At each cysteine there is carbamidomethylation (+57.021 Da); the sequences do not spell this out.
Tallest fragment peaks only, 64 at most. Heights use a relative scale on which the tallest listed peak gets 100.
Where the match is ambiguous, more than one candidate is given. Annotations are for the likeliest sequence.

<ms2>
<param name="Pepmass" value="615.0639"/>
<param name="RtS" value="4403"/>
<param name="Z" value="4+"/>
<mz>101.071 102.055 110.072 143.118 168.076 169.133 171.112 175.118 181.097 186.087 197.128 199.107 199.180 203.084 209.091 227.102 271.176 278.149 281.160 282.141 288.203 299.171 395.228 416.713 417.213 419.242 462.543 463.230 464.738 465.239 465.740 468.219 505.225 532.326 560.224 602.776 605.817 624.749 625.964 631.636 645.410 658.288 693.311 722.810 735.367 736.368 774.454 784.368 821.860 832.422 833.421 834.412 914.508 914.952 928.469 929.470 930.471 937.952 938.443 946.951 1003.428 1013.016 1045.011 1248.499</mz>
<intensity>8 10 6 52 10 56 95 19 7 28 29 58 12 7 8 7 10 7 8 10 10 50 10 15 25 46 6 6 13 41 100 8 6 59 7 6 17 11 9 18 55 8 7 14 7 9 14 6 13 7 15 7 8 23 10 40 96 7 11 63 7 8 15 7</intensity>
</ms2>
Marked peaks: y1 = 175.118; y2 = 288.203; y3 = 419.242; y4 = 532.326; y5 = 645.410; y6 = 774.454; y12++ = 784.368; y15++ = 946.951; y15+++ = 631.636; y17++ = 1045.011; b2 = 171.112; y2-NH3 = 271.176; y15-CH4SO++ = 914.952; y15-H2O++ = 937.952; y15-NH3++ = 938.443; y17-CH4SO++ = 1013.016; a2 = 143.118; int(PTPV) = 395.228; int(PEVH) = 463.230; Imm-Q = 101.071; Imm-E = 102.055; Imm-H = 110.072
Peptide candidates:
1. VAPTPVPEVHHEDM(ox)QELIMIR (prob. 0.99)
Elemental formula: C107H173N29O33S2 | Explained intensity: 40% | Cleavages seen: 10 of 20 | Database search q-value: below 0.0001 | Observed mass: 2456.226 Da

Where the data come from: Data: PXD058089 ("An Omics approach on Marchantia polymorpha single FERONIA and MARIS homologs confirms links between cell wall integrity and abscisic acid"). Sample: Marchantia polymorpha. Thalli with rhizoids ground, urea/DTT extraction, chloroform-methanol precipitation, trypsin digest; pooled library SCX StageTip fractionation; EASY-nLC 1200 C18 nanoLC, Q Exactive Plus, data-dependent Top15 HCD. Recorded for this sample: run type: fraction series; material: thallus with rhizoids; pooled conditions: Tak-1, Tak-2, Mpfer-1, Mpmri-1; extract: strong cation exchange fractionation; fraction: SCX fraction 8. Protease for the digest: trypsin. Recorded with HCD fragmentation (instrument: Q Exactive Plus).